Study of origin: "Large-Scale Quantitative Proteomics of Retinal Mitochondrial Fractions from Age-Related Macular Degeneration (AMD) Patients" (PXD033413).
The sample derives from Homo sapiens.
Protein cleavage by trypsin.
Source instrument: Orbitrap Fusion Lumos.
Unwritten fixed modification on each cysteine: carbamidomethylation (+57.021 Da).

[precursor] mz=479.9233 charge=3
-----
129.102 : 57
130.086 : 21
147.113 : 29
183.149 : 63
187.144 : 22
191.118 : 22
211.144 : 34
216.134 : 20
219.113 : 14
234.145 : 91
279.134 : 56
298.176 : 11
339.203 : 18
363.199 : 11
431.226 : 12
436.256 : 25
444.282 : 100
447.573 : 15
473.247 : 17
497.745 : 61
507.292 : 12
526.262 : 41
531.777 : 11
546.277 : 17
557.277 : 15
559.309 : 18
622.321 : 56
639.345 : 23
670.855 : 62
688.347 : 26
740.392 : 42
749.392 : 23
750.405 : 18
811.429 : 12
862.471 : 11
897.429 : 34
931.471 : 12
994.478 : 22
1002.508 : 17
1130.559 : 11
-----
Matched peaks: 147.113 (y1 +K) | 234.145 (y2 +S) | 444.282 (y4 +PI) | 559.309 (y5 +D) | 688.347 (y6 +E) | 931.471 (y8 +DK) | 1002.508 (y9 +A) | 1130.559 (y10 +Q) | 670.855 (y12 2+ +PL) | 447.573 (y12 3+) | 436.256 (b4) | 507.292 (b5 +A) | 622.321 (b6 +D) | 994.478 (b9 +KED) | 497.745 (b9 2+) | 546.277 (b10 2+ +P) | 129.102 (y1-H2O) | 130.086 (y1-NH3) | 216.134 (y2-H2O) | 557.277 (y10-NH3 2+) | 431.226 (b8-H2O 2+) | 183.149 (internal PL-CO) | 211.144 (internal PL) | 298.176 (internal PIS) | 339.203 (internal PLQ)
Assignment: PPLQADKEDPISK
Posterior probability: 99%
Alternative assignments: none found
Modified residues: none
Formula: C63H104N16O22
Theoretical neutral mass: 1436.7511 Da
Source protein: Retinoid isomerohydrolase (RPE65, Q16518)
Organism: Homo sapiens
Neutral mass: 1436.748 Da
Order not fixed by the main ion series: P2-L3